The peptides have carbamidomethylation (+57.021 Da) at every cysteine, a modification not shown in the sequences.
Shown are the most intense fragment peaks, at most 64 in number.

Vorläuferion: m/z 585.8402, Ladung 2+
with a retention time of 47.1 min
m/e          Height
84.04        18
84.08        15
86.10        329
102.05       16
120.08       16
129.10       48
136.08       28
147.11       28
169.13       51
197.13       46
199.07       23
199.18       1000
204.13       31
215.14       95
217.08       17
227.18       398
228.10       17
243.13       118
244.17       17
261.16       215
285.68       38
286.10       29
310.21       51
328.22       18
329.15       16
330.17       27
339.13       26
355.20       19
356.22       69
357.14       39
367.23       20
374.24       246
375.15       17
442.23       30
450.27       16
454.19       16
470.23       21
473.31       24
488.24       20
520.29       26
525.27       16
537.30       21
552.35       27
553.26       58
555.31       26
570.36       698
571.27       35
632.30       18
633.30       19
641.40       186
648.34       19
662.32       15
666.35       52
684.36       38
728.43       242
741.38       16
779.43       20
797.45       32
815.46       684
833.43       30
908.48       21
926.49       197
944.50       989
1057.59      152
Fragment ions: y(1) 147.11, y(2) 204.13, y(3) 261.16, y(4) 374.24, y(5) 473.31, y(6) 570.36, y(6)++ 285.68, y(7) 641.40, y(8) 728.43, y(9) 815.46, y(10) 944.50, y(11) 1057.59, b(2) 227.18, b(3) 356.22, b(8) 797.45, y(1)-H2O 129.10, y(10)-H2O 926.49, y(11)-H2O++ 520.29, b(8)-H2O 779.43, a(2) 199.18, a(3) 328.22, internal PV-CO 169.13, internal PV 197.13, internal ES-H2O 199.07, internal LE-CO 215.14, internal ES 217.08, internal LE 243.13, internal PVI 310.21, internal LES 330.17, internal SAPV 355.20, internal PVIG 367.23, internal ESSA 375.15, E-H2O immonium 84.04, K-NH3 immonium 84.08, L/I immonium 86.10, E immonium 102.05
What it could be:
  ILESSAPVIGGK | 0.99
Elemental formula: C52H91N13O17 | Precursor error: +0.2 ppm | Share of listed intensity explained: 90% | Bond coverage: 11 of 11 | Observed mass: 1169.666 Da | Residues whose order the peaks leave open: none

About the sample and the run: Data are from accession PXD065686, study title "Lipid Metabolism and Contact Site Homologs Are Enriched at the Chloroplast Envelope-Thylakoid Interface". Sample organism: Lathyrus oleraceus. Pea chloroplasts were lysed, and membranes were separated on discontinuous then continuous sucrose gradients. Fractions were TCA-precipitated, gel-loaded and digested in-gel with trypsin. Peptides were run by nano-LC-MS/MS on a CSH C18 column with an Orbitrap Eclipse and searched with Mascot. Conditions of this sample: material: chloroplast membrane fraction; extract: sucrose gradient membrane fraction, in-gel tryptic digest. The enzyme used for digestion was trypsin. MS instrument: Orbitrap Eclipse.